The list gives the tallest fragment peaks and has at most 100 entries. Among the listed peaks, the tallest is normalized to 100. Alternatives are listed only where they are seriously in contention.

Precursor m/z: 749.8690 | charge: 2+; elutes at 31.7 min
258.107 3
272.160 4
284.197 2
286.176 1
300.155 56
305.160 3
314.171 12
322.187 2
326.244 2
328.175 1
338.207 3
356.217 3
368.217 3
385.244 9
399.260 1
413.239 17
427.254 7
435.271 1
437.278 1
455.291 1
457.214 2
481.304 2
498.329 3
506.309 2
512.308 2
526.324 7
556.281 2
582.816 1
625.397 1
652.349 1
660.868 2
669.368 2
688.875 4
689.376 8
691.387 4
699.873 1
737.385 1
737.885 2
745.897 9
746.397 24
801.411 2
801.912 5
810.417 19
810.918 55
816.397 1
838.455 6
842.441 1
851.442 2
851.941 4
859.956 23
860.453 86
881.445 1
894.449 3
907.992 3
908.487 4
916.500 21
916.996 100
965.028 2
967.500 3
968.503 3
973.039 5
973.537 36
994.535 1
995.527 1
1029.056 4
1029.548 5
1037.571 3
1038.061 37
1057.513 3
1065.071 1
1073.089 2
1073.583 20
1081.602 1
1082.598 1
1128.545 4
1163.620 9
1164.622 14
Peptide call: ADAIAYGWEFVTR (prob. 0.90)
Mods: none
Elemental formula: C70H99N17O20
Monoisotopic mass: 1497.7252 Da
Error: -1.2 ppm
Matched intensity: 2%
Cleavages seen: 4 of 12
Protein: Alanine--tRNA ligase (alaS, Q1D084)
Protein's organism: Myxococcus xanthus
Observed mass: 1497.723 Da
Marked peaks: 258.11 is b3 | 894.45 is y7 | 1057.51 is y8 | 1128.55 is y9
Probable second peptide in the scan: VAEILVENGRPVEFGQALFR [z=3] - 300.16 is b3 | 322.19 is y2 | 413.24 is b4 | 435.27 is y3 | 506.31 is y4 | 526.32 is b5 | 691.39 is y6 | 838.46 is y7 | 967.50 is y8 | 1081.60 is b10 | 1163.62 is y10

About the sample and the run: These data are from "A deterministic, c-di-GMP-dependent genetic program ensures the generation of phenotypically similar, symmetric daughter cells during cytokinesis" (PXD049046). Sample origin: Myxococcus xanthus. The enzyme used for digestion was trypsin. The measurements used Orbitrap Exploris 480 as the mass spectrometer and HCD for fragmentation.